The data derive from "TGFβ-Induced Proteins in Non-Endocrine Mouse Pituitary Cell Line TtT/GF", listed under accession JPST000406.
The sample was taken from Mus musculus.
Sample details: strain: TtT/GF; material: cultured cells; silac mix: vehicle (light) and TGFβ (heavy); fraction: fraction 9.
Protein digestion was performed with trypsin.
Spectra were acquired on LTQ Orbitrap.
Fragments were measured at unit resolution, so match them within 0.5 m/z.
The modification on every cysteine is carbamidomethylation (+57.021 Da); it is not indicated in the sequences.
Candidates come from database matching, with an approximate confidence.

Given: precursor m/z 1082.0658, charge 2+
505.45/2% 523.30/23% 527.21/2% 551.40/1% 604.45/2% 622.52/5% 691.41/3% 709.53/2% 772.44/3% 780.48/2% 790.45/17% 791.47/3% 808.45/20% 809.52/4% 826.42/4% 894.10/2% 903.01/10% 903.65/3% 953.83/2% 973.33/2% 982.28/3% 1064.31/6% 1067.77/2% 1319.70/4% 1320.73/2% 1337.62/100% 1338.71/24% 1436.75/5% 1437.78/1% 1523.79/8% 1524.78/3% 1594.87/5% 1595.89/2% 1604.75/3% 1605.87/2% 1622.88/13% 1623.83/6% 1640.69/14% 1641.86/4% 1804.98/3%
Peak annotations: 523.30: y5, 780.48: y8 +GTV, 1337.62: y14, 1436.75: y15 +V, 1523.79: y16 +S, 1594.87: y17 +A, 1804.98: y19 +PI, 903.01: y19(2+), 953.83: y20(2+) +T, 982.28: y21(2+) +G, 826.42: b9, 1640.69: b18, 604.45: y6-H2O, 1319.70: y14-H2O, 551.40: b6-H2O, 709.53: b8-H2O, 808.45: b9-H2O, 1622.88: b18-H2O, 809.52: b9-H2O isotope, 1338.71: y14 isotope, 1437.78: y15 isotope, 1595.89: y17 isotope, 1641.86: b18 isotope
First choice: TVGTPIASVPGSTNTGTVPGSEK[Label:13C(6)] (near certain, 99%)
Formula: C85[13C]6H153N25O35; Calculated monoisotopic mass: 2162.1162 Da; Share of listed intensity explained: 80%; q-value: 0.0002; From protein: 26S proteasome non-ATPase regulatory subunit 1 (Psmd1, Q3TXS7); Residues: 270-292; Protein's organism: Mus musculus; Precursor neutral mass: 2162.117 Da; Residues the ladder does not order: T1-V2, P5-I6, P10-T15, G16-V18, P19-K23